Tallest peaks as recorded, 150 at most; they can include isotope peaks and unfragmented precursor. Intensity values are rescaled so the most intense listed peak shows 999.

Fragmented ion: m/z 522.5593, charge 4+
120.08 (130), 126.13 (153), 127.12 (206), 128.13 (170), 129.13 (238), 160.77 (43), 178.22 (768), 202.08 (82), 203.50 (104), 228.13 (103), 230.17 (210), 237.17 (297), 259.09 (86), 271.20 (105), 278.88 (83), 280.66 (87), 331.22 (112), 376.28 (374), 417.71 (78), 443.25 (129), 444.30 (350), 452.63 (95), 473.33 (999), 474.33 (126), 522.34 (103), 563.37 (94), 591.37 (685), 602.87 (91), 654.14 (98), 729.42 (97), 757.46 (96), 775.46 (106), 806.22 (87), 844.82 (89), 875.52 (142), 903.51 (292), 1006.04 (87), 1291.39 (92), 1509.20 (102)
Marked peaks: y1 +K(+229.16) 376.28, y2 +P 473.33, y2^2+ 237.17, b1 +(+229.16)-T 331.22, b2 +L 444.30, b3 +F 591.37, b5 +PS 775.46, b6 +Q 903.51, b5-H2O 757.46, a3 563.37, a6 875.52, int LN 228.13, int EE 259.09, imm. F 120.08, intact tag 230.17, tag reporter 126.13, tag reporter 127.12, tag reporter 128.13, tag reporter 129.13
Suggested sequence: (+229.16)-TLFPSQIEELNLPK(+229.16) [very high, 99%]
Precursor mass error: +0.1 ppm | Explained intensity: 66% | Cleavages seen: 7 of 13 | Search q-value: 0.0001 | Source protein: Serine protease inhibitor A3K (Serpina3k, P07759) | Position in protein: 301-314 | Species: Mus musculus | Measured neutral mass: 2086.208 Da | Order not fixed by the main ion series: P4-S5, I7-L12

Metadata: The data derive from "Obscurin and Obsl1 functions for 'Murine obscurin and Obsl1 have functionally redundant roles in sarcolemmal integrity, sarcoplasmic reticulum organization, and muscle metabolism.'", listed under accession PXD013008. The sample is from Mus musculus. The sample: run type: fraction series; material: tibialis anterior muscle. Enzymatic digestion was performed using trypsin. Data were collected with HCD fragmentation on LTQ Orbitrap Elite.